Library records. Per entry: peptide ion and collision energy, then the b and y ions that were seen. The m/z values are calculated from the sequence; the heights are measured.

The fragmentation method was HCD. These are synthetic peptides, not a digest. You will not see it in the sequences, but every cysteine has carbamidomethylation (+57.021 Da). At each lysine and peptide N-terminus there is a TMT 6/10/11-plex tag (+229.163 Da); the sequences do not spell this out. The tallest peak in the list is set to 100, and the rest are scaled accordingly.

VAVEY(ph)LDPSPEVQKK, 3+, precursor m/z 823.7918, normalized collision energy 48
329.239 96 b1
367.270 1 y2++
376.276 30 y1
400.276 100 b2
431.300 2 y3++
480.834 4 y4++
499.344 44 b3
545.355 1 y5++
593.882 9 y6++
628.387 53 b4
637.398 2 y7++
685.924 2 y8++
733.534 7 y2
861.592 5 y3
871.416 9 b5
960.661 3 y4
984.500 1 b6
1099.527 6 b7
1186.756 3 y6

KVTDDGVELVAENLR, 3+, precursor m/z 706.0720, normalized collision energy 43
175.119 77 y1
288.203 15 y2
294.218 32 b1++
343.752 16 b2++
394.276 13 b3++
402.246 36 y3
451.789 58 b4++
509.303 100 b5++
531.289 10 y4
537.813 75 b6++
587.348 34 b7++
587.428 9 b1
602.326 30 y5
651.869 83 b8++
701.394 25 y6
708.411 20 b9++
757.945 4 b10++
787.544 1 b3
793.464 1 b11++
814.478 21 y7
902.571 4 b4
943.521 16 y8
971.549 1 b14++
1017.598 7 b5
1042.589 3 y9
1074.620 6 b6
1099.611 26 y10
1173.688 3 b7
1214.638 9 y11
1302.731 3 b8
1329.664 2 y12
1430.712 2 y13
1529.781 1 y14

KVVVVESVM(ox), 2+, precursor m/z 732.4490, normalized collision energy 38
166.053 100 y1
265.122 25 y2
352.154 3 y3
442.820 99 b4++
492.355 49 b5++
556.876 57 b6++
587.428 13 b1
600.392 33 b7++
649.926 1 b8++
686.497 10 b2
785.565 14 b3
884.633 14 b4
983.702 8 b5
1112.744 7 b6
1199.776 3 b7